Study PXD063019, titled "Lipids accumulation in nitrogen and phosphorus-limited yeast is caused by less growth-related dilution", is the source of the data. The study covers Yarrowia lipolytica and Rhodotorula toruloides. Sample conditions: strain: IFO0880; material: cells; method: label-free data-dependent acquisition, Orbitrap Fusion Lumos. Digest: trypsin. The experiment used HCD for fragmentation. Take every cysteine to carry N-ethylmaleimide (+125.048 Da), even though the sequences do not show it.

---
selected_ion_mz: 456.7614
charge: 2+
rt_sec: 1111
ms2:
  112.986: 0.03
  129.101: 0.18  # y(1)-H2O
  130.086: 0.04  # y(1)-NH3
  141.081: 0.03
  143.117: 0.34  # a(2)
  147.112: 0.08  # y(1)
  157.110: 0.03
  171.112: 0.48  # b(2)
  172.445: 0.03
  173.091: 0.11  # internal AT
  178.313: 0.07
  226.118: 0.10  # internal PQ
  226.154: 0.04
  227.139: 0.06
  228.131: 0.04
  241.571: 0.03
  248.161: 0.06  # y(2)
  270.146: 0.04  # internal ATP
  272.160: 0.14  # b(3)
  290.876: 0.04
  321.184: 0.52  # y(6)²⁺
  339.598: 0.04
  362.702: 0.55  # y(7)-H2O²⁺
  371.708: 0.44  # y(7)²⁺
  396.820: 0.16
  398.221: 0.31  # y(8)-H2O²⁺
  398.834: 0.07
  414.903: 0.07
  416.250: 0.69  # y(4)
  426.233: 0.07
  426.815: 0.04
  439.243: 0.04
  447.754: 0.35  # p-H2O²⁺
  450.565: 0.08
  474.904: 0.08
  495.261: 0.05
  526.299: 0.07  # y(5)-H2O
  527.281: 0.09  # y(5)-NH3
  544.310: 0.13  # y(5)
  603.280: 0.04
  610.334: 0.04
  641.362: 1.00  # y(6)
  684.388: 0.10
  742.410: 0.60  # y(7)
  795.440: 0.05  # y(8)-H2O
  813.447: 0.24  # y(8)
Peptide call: VATPQPATK, 0.99
Modified residues: none
Calculated monoisotopic mass: 911.5076 Da
Error: +0.7 ppm